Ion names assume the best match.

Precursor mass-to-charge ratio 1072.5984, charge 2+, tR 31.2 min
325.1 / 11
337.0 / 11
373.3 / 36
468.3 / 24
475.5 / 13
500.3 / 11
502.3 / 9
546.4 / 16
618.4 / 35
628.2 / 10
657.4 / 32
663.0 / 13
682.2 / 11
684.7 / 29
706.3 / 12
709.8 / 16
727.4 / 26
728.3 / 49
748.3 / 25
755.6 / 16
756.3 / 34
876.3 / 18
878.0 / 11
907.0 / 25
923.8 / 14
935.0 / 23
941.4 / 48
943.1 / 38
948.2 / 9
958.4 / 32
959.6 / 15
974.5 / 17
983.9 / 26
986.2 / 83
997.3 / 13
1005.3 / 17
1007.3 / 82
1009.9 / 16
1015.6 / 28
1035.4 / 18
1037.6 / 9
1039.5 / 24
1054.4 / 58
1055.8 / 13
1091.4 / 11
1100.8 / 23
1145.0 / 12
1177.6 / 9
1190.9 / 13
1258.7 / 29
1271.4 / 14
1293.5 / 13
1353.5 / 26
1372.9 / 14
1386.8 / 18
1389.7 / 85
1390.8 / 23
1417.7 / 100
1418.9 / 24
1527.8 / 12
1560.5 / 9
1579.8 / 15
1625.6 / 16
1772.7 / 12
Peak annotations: {"373.3": "y(3)+", "502.3": "b(5)-NH3+ or y(4)+", "618.4": "b(6)+", "727.4": "y(6)+", "941.4": "y(17)++", "943.1": "b(17)++", "1007.3": "b(18)++", "1037.6": "y(9)-NH3+", "1054.4": "y(9)+", "1389.7": "y(12)+", "1390.8": "y(12)+ isotope", "1417.7": "b(13)+", "1418.9": "b(13)+ isotope"}
Plausible peptides:
1. VYKGAVHPHTAQQPQELKI, confident
PTMs: none; Chemical formula: C97H154N28O27; Theoretical neutral mass: 2143.1538 Da; Precursor error: +13.3 ppm; Share of listed intensity explained: 37%; Bonds covered: 8 of 18; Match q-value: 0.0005

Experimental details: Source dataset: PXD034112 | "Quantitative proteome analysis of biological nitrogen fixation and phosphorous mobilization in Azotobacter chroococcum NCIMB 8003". Conditions of this sample: organism: Azotobacter chroococcum; strain: NCIMB 8003; material: cells. The proteins underwent trypsin digestion. These are CID spectra acquired on Orbitrap Fusion. Fragments were measured at unit resolution, so match them within 0.5 m/z.